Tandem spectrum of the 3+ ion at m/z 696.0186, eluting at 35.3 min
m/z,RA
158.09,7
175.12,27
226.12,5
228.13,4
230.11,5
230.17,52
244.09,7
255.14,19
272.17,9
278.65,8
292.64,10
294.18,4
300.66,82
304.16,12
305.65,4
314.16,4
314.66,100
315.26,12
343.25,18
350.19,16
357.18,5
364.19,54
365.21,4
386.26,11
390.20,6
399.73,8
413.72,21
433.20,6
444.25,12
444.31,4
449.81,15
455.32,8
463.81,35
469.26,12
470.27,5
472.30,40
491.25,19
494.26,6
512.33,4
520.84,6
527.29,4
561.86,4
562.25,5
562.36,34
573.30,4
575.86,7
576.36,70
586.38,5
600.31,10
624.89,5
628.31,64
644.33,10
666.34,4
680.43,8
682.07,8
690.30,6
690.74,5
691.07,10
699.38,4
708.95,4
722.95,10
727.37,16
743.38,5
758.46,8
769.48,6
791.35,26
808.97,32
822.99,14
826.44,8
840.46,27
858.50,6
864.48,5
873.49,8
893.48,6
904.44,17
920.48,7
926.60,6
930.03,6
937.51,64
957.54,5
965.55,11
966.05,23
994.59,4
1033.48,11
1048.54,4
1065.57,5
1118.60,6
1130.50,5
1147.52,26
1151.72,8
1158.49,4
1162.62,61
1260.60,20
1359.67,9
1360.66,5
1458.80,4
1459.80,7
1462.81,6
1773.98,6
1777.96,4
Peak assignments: 175.12 [y1], 304.16 [y2], 433.20 [y3], 562.25 [y4], 690.30 [y5], 791.35 [y6], 904.44 [y7], 1033.48 [y8], 1147.52 [y9], 1260.60 [y10], 1359.67 [y11], 390.20 [b1], 491.25 [b2], 628.31 [b3], 314.66 [b3++], 727.37 [b4], 364.19 [b4++], 826.44 [b5], 413.72 [b5++], 470.27 [b6++], 527.29 [b7++], 158.09 [y1-NH3], 1130.50 [y9-NH3], 305.65 [b3-H2O++], 600.31 [a3], 699.38 [a4], 357.18 [internal INE], 230.17 [intact tag]
Top candidate: (tmt)-C(cam)THVVINEITQEEER
Assignment confidence: 0.99
Runners-up: none found
Modifications: a TMT 6/10/11-plex tag on the N-terminus and carbamidomethylation on C1
Calculated mass: 2085.0364 Da
Explained intensity: 37%
From protein: Anoctamin-6 (ANO6, Q4KMQ2)
Precursor neutral mass: 2085.034 Da

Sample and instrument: In terms of species, the sample is from Homo sapiens. Conditions of this sample: strain: SaOS-2; material: osteosarcoma cells; tmt mix: MST4 overexpression and empty vector control, three replicates each. Digest: trypsin. Recorded with HCD fragmentation (instrument: Orbitrap Fusion).